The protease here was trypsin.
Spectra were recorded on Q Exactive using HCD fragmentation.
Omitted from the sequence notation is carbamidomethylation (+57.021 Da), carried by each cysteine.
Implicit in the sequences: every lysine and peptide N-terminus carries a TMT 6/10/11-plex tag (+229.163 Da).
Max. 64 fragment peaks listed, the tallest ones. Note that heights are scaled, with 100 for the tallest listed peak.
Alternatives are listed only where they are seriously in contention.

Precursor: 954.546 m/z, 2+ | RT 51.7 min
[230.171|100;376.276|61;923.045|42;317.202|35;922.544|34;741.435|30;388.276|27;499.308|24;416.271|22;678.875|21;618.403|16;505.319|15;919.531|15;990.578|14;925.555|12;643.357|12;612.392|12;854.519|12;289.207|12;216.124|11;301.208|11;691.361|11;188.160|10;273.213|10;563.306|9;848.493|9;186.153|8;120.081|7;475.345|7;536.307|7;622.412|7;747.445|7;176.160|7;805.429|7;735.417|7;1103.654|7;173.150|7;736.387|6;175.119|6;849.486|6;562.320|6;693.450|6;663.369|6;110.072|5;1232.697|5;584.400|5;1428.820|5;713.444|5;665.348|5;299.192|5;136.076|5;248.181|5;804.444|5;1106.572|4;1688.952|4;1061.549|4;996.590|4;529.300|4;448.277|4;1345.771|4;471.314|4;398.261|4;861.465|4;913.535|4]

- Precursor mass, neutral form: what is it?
  1907.077 Da, the result of (m/z minus 1.00728) times 2.

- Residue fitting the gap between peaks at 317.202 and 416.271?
  The gap equals 99.069 and corresponds to valine (V), which has a residue mass of 99.068.

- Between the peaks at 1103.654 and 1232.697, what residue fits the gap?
  The step is 129.043; glutamine (Q) with deamidation has residue mass 129.043 and matches it.

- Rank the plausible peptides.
  SVM(ox)LQ(deam)IAATELEK
Estimated confidence: 99%

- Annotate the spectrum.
  376.276: y(1)
505.319: y(2)
618.403: y(3)
747.445: y(4)
848.493: y(5)
919.531: y(6)
1103.654: y(8)
1232.697: y(9)
1345.771: y(10)
317.202: b(1)
416.271: b(2)
563.306: b(3)
805.429: b(5)
1428.820: y(11)-CH4SO
398.261: b(2)-H2O
499.308: b(3)-CH4SO
612.392: b(4)-CH4SO
741.435: b(5)-CH4SO
854.519: b(6)-CH4SO
925.555: b(7)-CH4SO
996.590: b(8)-CH4SO
289.207: a(1)
388.276: a(2)
922.544: precursor-CH4SO^2+
230.171: whole tag
923.045: precursor-CH4SO^2+ iso1

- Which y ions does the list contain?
  y1, y2, y3, y4, y5, y6, y8, y9 and y10.

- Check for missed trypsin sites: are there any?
  None.

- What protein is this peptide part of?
  Troponin I, fast skeletal muscle (Tnni2, P13412), residues 20 to 32.